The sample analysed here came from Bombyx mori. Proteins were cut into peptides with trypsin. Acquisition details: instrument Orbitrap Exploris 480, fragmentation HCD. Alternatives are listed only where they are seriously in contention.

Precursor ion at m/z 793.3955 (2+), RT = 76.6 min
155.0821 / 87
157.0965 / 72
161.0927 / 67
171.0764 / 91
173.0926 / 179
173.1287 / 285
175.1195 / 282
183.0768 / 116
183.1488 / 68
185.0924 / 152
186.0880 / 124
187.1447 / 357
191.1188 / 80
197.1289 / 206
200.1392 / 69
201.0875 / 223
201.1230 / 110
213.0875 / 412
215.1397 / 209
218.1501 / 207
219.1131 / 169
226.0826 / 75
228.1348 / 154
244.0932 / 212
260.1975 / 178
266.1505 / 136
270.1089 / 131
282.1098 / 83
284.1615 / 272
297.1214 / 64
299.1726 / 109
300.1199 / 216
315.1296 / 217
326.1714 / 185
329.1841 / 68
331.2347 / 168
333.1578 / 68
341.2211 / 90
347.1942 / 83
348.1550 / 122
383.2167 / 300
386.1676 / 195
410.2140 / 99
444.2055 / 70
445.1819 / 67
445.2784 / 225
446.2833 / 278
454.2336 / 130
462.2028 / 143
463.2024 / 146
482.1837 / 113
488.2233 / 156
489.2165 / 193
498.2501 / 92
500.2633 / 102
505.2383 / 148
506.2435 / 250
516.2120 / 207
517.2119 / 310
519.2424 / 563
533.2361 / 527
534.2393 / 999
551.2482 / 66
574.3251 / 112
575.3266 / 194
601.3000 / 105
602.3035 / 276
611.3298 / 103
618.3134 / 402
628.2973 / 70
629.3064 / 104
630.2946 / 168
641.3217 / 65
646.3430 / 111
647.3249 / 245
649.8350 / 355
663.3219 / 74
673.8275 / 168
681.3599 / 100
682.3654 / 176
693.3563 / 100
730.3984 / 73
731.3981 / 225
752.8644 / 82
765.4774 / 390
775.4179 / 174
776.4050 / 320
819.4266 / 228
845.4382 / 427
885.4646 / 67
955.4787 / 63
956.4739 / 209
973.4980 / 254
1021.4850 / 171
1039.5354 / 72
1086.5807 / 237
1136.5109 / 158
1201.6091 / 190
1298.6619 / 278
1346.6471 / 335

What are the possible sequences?
EASPDLQNLVGDEAK (confidence 90%)

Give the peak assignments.
173.0926 [a2], 183.0768 [b2-H2O], 200.1392 [y2-H2O], 201.0875 [b2], 201.1230 [y2-NH3], 218.1501 [y2], 270.1089 [b3-H2O], 282.1098 [SPD-H2O internal], 300.1199 [SPD internal], 326.1714 [PDL internal], 329.1841 [y3-H2O], 347.1942 [y3], 444.2055 [y4-H2O], 454.2336 [PDLQ internal], 519.2424 [y5], 618.3134 [y6], 641.3217 [y12-NH3++], 649.8350 [y12++], 681.3599 [PDLQNL internal], 693.3563 [y13++], 731.3981 [y7], 845.4382 [y8], 955.4787 [y9-H2O], 956.4739 [y9-NH3], 973.4980 [y9], 1086.5807 [y10], 1201.6091 [y11], 1298.6619 [y12]

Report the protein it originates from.
SH3 domain-binding glutamic acid-rich protein homolog (101738976, A0A8R1WH59), residues 201 to 215.

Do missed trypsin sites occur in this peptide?
None.

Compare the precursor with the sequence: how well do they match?
The m/z calculates to 793.3888, so the error is +8.4 ppm.